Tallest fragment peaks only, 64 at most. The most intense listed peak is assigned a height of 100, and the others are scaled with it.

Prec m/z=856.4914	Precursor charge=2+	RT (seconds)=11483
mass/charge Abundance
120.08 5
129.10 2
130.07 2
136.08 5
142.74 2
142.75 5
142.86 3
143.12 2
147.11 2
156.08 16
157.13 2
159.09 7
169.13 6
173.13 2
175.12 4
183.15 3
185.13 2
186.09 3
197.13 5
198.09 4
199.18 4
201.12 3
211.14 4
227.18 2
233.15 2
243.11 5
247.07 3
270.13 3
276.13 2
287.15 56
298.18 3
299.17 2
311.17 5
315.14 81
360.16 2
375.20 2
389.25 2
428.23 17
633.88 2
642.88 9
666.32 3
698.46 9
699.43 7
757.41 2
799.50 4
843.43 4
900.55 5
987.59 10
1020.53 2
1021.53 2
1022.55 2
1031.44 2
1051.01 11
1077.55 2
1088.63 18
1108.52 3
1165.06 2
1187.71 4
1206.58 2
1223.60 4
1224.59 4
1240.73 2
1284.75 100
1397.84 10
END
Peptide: (+57.02)-AWLPVTSTTPVITLR
Est. probability: 70%
Alternatives: something else (confidence 30%)
Identified fragments: immonium W at 159.09, int. PV-CO at 169.13, int. VT-CO at 173.13, y1 at 175.12, int. LP-CO at 183.15, int. PV at 197.13, int. VT at 201.12, int. LP at 211.14, a2 at 287.15, int. PVT at 298.18, b2 at 315.14, y3 at 389.25, b3 at 428.23, y12-H2O^2 at 633.88, y12^2 at 642.88, y6 at 698.46, y13^2 at 699.43, y7 at 799.50, y8 at 900.55, y9 at 987.59, y10 at 1088.63, y11 at 1187.71, y12 at 1284.75, y13 at 1397.84

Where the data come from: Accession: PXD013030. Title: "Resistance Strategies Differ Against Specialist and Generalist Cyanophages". Sample conditions: organism: Synechococcus; treatment: cyanophage infection. The protease used was trypsin. The instrument in this experiment was Q Exactive; ions were fragmented by HCD.